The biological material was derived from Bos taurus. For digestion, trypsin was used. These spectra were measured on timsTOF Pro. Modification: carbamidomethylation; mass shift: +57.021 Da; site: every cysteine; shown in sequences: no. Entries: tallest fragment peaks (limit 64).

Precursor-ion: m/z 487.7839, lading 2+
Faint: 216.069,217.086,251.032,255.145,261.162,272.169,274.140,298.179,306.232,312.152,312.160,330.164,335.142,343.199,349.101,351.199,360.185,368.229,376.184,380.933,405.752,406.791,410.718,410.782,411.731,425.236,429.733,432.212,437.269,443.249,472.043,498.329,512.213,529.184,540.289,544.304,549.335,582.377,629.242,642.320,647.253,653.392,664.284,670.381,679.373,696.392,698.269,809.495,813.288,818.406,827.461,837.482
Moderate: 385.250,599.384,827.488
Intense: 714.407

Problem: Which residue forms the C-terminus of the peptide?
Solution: R, arginine.

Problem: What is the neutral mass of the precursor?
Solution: 973.553 Da = 2 × (m/z − 1.00728).

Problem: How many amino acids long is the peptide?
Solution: Number of residues: 8.

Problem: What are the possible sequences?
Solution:
- FLDTILPR (99%)

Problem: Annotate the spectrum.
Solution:
255.145: y2-NH3
261.162: b2
272.169: y2
312.152: int(LDT-H2O)
330.164: int(LDT)
368.229: y3-NH3
376.184: b3
385.250: y3
443.249: int(LDTI)
498.329: y4
599.384: y5
696.392: y6-H2O
714.407: y6
809.495: y7-H2O
827.488: y7

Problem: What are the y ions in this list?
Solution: y2, y3, y4, y5, y6 and y7.

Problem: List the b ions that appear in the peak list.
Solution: b2 and b3.

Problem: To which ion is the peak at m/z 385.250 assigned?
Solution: You are looking at y3 at m/z 385.250, which corresponds to the last 3 residues (LPR), charge 1+.